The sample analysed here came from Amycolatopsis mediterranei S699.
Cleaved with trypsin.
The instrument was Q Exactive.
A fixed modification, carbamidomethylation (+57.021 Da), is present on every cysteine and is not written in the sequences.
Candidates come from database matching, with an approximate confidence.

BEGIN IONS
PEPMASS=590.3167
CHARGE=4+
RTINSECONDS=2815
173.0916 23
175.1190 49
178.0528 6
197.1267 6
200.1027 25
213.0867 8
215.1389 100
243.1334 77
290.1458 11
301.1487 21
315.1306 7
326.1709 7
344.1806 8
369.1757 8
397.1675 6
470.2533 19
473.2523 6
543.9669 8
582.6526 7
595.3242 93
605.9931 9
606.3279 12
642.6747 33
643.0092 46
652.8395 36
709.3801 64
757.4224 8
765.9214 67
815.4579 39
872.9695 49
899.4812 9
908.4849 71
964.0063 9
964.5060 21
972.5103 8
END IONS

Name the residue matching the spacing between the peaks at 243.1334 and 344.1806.
Peak-to-peak difference 101.0472; matches threonine (T), residue mass 101.0477.

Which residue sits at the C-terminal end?
R, arginine.

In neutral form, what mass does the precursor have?
M = (m/z − 1.00728) × 4 = 2357.238 Da.

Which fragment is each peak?
| m/z | ion |
|---|---|
| 175.12 | y1 |
| 290.15 | y2 |
| 470.25 | y8(2+) |
| 595.32 | y10(2+) |
| 652.84 | y11(2+) |
| 709.38 | y12(2+) |
| 473.25 | y12(3+) |
| 765.92 | y13(2+) |
| 815.46 | y14(2+) |
| 543.97 | y14(3+) |
| 872.97 | y15(2+) |
| 908.48 | y16(2+) |
| 605.99 | y16(3+) |
| 972.51 | y17(2+) |
| 243.13 | b2 |
| 344.18 | b3 |
| 899.48 | y16-18(2+) |
| 964.01 | y17-17(2+) |
| 326.17 | b3-18 |
| 215.14 | a2 |
| 173.09 | internal TA |
| 200.10 | internal AQ |
| 301.15 | internal TAQ |
| 315.13 | internal QAD |
| 606.33 | y16(3+) isotope |

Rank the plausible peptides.
LETAQADVLLDHLGPIRPEDR, almost certain, 99%

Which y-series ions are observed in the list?
y1, y2, y8, y10, y11, y12, y13, y14, y15, y16 and y17.

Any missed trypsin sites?
Zero missed sites.

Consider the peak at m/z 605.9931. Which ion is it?
What appears at m/z 605.9931 is y16(3+), namely the last 16 residues (ADVLLDHLGPIRPEDR), charge 3+.